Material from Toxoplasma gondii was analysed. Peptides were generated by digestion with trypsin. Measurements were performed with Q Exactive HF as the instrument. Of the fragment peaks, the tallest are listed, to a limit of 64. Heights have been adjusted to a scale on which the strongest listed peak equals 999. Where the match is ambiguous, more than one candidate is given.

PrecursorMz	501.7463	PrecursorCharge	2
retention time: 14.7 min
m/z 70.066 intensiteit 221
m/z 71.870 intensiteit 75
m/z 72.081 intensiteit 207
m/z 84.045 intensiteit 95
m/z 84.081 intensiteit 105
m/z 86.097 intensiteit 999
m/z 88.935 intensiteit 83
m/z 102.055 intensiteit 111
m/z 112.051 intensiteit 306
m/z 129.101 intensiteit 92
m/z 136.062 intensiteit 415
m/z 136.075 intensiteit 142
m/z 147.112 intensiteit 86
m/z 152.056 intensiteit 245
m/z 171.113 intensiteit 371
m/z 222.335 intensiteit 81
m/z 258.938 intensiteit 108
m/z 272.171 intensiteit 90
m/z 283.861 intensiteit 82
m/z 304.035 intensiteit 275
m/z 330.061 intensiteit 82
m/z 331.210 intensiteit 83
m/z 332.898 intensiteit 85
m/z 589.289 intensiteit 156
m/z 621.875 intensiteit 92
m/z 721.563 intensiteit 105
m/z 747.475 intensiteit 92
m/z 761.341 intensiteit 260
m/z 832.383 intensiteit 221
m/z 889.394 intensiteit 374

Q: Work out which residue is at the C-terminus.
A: Arginine, written R.

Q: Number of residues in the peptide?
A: The peptide is 10 residues long.

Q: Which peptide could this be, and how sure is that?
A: {"IGAGDEEVGR": "very strong, 99%"}

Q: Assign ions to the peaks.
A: 72.081 = imm(V); 84.045 = imm(E-H2O); 86.097 = imm(L/I); 102.055 = imm(E); 171.113 = b2; 331.210 = y3; 589.289 = y5; 761.341 = y7; 832.383 = y8; 889.394 = y9

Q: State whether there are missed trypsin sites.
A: Missed sites: 0.

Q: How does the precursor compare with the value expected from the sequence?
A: Calc. m/z 501.7462, error +0.3 ppm.

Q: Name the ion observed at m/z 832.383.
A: m/z 832.383 represents y8, namely the last 8 residues (AGDEEVGR), charge 1+.

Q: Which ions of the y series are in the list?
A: y3, y5, y7, y8 and y9.